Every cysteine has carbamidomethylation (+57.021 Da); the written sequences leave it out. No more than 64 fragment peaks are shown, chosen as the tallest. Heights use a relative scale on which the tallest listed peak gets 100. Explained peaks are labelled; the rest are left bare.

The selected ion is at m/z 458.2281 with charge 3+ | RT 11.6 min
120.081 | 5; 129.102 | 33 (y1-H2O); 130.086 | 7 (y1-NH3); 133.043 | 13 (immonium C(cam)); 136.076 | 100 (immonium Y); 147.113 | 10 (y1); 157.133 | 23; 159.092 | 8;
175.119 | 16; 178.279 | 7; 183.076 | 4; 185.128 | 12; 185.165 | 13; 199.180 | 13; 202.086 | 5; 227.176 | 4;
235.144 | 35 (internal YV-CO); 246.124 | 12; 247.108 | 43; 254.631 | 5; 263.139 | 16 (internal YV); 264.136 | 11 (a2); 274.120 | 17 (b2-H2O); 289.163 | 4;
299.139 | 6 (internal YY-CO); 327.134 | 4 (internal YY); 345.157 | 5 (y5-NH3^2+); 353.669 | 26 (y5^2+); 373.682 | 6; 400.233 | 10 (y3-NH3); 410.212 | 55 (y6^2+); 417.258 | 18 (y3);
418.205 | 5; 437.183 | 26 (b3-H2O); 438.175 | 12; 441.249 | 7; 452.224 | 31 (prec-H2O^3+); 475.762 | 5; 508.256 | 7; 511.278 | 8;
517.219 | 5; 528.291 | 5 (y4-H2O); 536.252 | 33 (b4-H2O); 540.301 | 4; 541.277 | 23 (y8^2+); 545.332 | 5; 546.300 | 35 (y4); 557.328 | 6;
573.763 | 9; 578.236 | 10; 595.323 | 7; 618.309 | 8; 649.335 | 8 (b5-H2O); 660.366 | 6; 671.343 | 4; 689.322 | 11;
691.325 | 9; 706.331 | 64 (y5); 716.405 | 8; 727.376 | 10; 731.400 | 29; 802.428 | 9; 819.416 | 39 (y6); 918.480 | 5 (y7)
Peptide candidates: {"QYYVLCENRK": 0.99}
Modified residues: only the fixed ones; Molecular formula: C60H93N17O18S; Monoisotopic mass: 1371.6605 Da; Intensity explained: 64%; Backbone bonds with an ion: 7 of 9; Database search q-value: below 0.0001; From protein: ATP-dependent RNA helicase DDX25 (Ddx25, Q9QY15); Protein's organism: Mus musculus; Observed mass: 1371.662 Da; Residues whose order the peaks leave open: Q1-Y2, N8-R9

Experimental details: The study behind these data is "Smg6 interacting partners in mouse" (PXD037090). The origin of the sample is Mus musculus. Sample details: material: chromatoid body from testis; genotype: Smg6 germ-cell conditional knockout (Ngn3-Cre); extract: DDX4 immunoprecipitation (chromatoid body isolation). The proteins underwent trypsin digestion. Acquired on LTQ Orbitrap Elite with HCD.